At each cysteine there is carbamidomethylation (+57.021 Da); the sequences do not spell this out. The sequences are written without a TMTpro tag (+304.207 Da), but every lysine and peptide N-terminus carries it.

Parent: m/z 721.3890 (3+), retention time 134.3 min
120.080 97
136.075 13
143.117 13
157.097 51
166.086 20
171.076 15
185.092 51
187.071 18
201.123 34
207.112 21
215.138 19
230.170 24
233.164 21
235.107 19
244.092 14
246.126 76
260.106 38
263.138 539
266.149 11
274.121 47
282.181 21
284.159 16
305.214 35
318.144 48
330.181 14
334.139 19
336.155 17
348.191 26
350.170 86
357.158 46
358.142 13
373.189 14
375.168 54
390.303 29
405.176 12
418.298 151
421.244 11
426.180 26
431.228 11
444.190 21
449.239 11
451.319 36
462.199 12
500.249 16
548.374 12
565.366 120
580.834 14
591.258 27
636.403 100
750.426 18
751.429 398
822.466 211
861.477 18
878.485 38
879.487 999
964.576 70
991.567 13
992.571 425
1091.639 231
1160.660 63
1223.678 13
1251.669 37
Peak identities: immonium F = 120.080; int. SP-CO = 157.097; y1+ = 166.086; int. SP = 185.092; int. AD = 187.071; int. IS = 201.123; int. SF-CO = 207.112; int. IT = 215.138; int. SF = 235.107; int. DAG = 244.092; int. CI-CO = 246.126; int. VC = 260.106; y2+ = 263.138; int. CI = 274.121; cleaved tag = 305.214; int. TSF-H2O = 318.144; int. SFI-H2O = 330.181; int. FAD = 334.139; int. TSF = 336.155; int. SFI = 348.191; y3+ = 350.170; int. CIT-H2O = 357.158; int. LVC = 373.189; int. CIT = 375.168; a1+ = 390.303; int. FADA = 405.176; b1+ = 418.298; int. ITSF = 449.239; int. CITS = 462.199; b2+ = 565.366; b3+ = 636.403; b4+ = 751.429; b5+ = 822.466; b6-H2O+ = 861.477; b6+ = 879.487; a7+ = 964.576; b7+ = 992.571; b8+ = 1091.639; a9+ = 1223.678; b9+ = 1251.669
Candidate: LFADAGLVCITSFISPF [very strong]
Calculated mass: 2161.1454 Da | Intensity explained: 90% | Bonds covered: 12 of 16 | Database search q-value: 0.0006 | Cleavage: one end was not made by the enzyme | Residues whose order the peaks leave open: I10-I14

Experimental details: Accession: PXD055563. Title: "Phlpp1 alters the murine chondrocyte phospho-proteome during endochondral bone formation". In terms of species, the sample is from Mus musculus. Conditions of this sample: material: chondrocytes; extract: total protein (unenriched); fraction: 12. Protein cleavage by trypsin. The experiment used Orbitrap Fusion Lumos as its mass spectrometer.